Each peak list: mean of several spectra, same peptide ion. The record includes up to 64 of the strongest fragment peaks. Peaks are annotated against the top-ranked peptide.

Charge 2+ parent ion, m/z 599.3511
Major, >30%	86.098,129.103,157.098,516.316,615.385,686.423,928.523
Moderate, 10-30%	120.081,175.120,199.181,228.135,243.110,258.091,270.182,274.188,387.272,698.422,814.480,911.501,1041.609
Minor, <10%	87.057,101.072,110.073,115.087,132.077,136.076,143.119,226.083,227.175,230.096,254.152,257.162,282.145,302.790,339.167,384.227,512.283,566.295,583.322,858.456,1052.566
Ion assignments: 175.120 is y1 +R | 274.188 is y2 +V | 387.272 is y3 +I | 516.316 is y4 +E | 615.385 is y5 +V | 686.423 is y6 +A | 814.480 is y7 +Q | 928.523 is y8 +N | 1041.609 is y9 +I | 157.098 is b1 +(carb)-L | 270.182 is b2 +I | 384.227 is b3 +N | 512.283 is b4 +Q | 583.322 is b5 +A | 257.162 is y2-NH3 | 911.501 is y8-NH3 | 566.295 is b5-NH3 | 129.103 is a1 | 228.135 is IN internal | 243.110 is NQ internal | 86.098 is imm. L/I | 87.057 is imm. N | 101.072 is imm. Q
Candidates:
* (carb)-LINQAVEIVR, high
Modifications: carbamylation on the N-terminus
Formula: C52H92N16O16
Backbone bonds with an ion: 9 of 9
Organism: Escherichia coli

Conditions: The sample was sourced from Escherichia coli. The technique used to fragment the peptides was HCD.